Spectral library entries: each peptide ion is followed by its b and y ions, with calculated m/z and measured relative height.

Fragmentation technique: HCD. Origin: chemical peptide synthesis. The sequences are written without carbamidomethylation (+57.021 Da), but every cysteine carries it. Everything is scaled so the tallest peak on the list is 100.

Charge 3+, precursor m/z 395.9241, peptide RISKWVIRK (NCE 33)
peak 147.11 I=16 <y(1)>
peak 243.16 I=2 <b(4)++>
peak 258.19 I=2 <y(4)++>
peak 270.19 I=16 <b(2)>
peak 303.21 I=8 <y(2)>
peak 336.20 I=25 <b(5)++>
peak 351.23 I=5 <y(5)++>
peak 357.22 I=21 <b(3)>
peak 385.74 I=3 <b(6)++>
peak 416.30 I=61 <y(3)>
peak 442.28 I=2 <b(7)++>
peak 485.32 I=81 <b(4)>
peak 515.37 I=100 <y(4)>
peak 671.40 I=7 <b(5)>
peak 701.45 I=36 <y(5)>

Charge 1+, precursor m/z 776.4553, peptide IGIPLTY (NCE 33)
peak 171.11 I=2 <b(2)>
peak 182.08 I=5 <y(1)>
peak 283.13 I=68 <y(2)>
peak 284.20 I=6 <b(3)>
peak 381.25 I=19 <b(4)>
peak 396.21 I=7 <y(3)>
peak 493.27 I=100 <y(4)>
peak 494.33 I=4 <b(5)>
peak 595.38 I=3 <b(6)>
peak 606.35 I=4 <y(5)>

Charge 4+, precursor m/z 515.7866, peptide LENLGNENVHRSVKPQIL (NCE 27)
peak 132.10 I=26 <y(1)>
peak 243.13 I=58 <b(2)>
peak 245.19 I=7 <y(2)>
peak 357.18 I=22 <b(3)>
peak 430.93 I=1 <y(11)+++>
peak 470.30 I=14 <y(4)>
peak 470.80 I=8 <y(8)++>
peak 473.94 I=2 <y(12)+++>
peak 511.95 I=3 <y(13)+++>
peak 527.28 I=2 <b(5)>
peak 530.96 I=27 <y(14)+++>
peak 539.33 I=16 <y(9)++>
peak 568.66 I=25 <y(15)+++>
peak 588.86 I=12 <y(10)++>
peak 598.39 I=3 <y(5)>
peak 605.99 I=3 <b(16)+++>
peak 606.67 I=46 <y(16)+++>
peak 638.82 I=3 <b(11)++>
peak 641.33 I=3 <b(6)>
peak 643.68 I=37 <b(17)+++>
peak 645.89 I=25 <y(11)++>
peak 649.69 I=21 <y(17)+++>
peak 710.41 I=13 <y(12)++>
peak 767.43 I=17 <y(13)++>
peak 770.37 I=2 <b(7)>
peak 795.94 I=100 <y(14)++>
peak 844.45 I=7 <b(15)++>
peak 852.48 I=11 <y(15)++>
peak 908.48 I=3 <b(16)++>

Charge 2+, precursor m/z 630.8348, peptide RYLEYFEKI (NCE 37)
peak 132.10 I=4 <y(1)>
peak 260.20 I=38 <y(2)>
peak 320.17 I=5 <b(2)>
peak 389.24 I=1 <y(3)>
peak 433.26 I=10 <b(3)>
peak 562.30 I=100 <b(4)>
peak 565.29 I=3 <b(8)++>
peak 725.36 I=90 <b(5)>
peak 828.41 I=8 <y(6)>
peak 872.43 I=59 <b(6)>
peak 1001.47 I=73 <b(7)>
peak 1129.57 I=8 <b(8)>

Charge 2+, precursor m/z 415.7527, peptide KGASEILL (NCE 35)
peak 132.10 I=88 <y(1)>
peak 186.12 I=2 <b(2)>
peak 245.19 I=28 <y(2)>
peak 257.16 I=11 <b(3)>
peak 344.19 I=6 <b(4)>
peak 473.24 I=66 <b(5)>
peak 586.32 I=100 <b(6)>
peak 699.40 I=16 <b(7)>

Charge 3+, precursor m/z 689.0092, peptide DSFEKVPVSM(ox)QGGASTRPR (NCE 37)
peak 175.12 I=26 <y(1)>
peak 203.07 I=15 <b(2)>
peak 272.17 I=30 <y(2)>
peak 350.13 I=19 <b(3)>
peak 479.18 I=19 <b(4)>
peak 582.28 I=15 <y(11)++>
peak 607.27 I=7 <b(5)>
peak 680.34 I=100 <y(13)++>
peak 706.34 I=41 <b(6)>
peak 729.88 I=26 <y(14)++>
peak 793.93 I=19 <y(15)++>
peak 801.43 I=19 <y(8)>
peak 858.45 I=11 <y(16)++>
peak 929.49 I=7 <y(9)>

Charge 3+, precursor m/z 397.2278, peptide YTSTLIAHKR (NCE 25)
peak 175.12 I=7 <y(1)>
peak 220.64 I=2 <y(3)++>
peak 256.16 I=2 <y(4)++>
peak 265.12 I=13 <b(2)>
peak 303.21 I=3 <y(2)>
peak 312.70 I=6 <y(5)++>
peak 369.24 I=12 <y(6)++>
peak 419.77 I=15 <y(7)++>
peak 440.27 I=10 <y(3)>
peak 463.28 I=100 <y(8)++>
peak 511.31 I=28 <y(4)>
peak 513.81 I=71 <y(9)++>
peak 624.39 I=20 <y(5)>
peak 737.48 I=8 <y(6)>
peak 838.53 I=3 <y(7)>